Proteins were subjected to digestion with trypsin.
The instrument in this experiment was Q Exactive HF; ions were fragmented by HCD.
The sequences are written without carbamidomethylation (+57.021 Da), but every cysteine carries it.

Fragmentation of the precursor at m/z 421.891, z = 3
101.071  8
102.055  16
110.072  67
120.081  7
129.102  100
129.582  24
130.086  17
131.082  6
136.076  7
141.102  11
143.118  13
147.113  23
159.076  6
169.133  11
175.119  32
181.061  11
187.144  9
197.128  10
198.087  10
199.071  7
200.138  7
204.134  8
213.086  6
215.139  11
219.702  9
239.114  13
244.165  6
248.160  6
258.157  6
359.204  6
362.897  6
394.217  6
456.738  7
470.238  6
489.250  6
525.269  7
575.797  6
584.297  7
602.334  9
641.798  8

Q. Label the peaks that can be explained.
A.
147.113,y1 +K
248.160,y2 +T
456.738,y7²⁺
525.269,y8²⁺ +H
575.797,y9²⁺ +T
215.139,b2 +LT
129.102,y1-H2O
130.086,y1-NH3
197.128,b2-H2O
187.144,a2
110.072,imm H
120.081,imm F

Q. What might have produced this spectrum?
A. LTHHKDHFTK, probability 0.99

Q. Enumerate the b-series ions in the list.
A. b2.